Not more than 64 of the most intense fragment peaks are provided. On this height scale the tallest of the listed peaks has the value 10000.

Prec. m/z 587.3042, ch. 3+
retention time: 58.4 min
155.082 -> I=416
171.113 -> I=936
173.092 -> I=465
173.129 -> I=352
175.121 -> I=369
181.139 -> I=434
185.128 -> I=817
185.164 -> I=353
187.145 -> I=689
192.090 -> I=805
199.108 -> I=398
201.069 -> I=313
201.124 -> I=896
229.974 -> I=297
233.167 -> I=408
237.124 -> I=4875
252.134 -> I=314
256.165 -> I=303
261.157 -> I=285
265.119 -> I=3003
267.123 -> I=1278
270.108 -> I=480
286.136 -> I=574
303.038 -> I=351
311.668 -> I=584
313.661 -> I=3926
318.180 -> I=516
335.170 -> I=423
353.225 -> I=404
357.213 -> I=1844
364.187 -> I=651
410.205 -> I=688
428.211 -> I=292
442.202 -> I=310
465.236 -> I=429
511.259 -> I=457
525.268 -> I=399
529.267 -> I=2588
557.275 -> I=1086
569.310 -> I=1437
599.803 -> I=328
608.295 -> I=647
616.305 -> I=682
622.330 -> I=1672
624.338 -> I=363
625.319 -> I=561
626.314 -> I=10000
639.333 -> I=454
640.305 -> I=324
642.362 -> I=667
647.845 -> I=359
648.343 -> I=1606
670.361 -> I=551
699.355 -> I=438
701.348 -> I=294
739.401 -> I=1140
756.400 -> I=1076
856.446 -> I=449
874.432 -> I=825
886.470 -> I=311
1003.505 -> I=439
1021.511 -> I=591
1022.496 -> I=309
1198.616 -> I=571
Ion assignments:
155.08,internal-PG
171.11,internal-TP-28
173.09,internal-TA
173.13,internal-VT-28
185.13,y1
199.11,internal-TP
201.12,internal-VT
237.12,a2
252.13,internal-PPG
256.17,y2
265.12,b2
270.11,internal-PGD
313.66,y6^2
318.18,internal-GFL
357.21,y3
364.19,b3
410.21,internal-PPGTG
465.24,b4
529.27,y5
557.28,internal-PPGTGF
599.80,y12^2
626.31,y6
639.33,y13-18^2
648.34,y13^2
739.40,y7
874.43,b9
886.47,y8
1021.51,b10
1198.62,y12
Peptide call: TYVTPPGTGFLPGDTAR(+10)
Certainty: confident
Alternative assignments: n/a
Modifications: a heavy SILAC label on R17
Molecular formula: C73[13C]6H120N16[15N]4O25
Mass error: +5.2 ppm
Bond coverage: 11 of 16
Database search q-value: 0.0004
Taxon: Homo sapiens

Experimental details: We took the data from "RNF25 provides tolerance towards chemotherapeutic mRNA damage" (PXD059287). The sample under study is from Homo sapiens. Sample details: strain: HAP1; material: cells; dose: 5 µM; time: 4 hours; extract: diGly (ubiquitin remnant) peptide enrichment. Digestion was done with trypsin. How were the spectra acquired? On Q Exactive Plus, using HCD.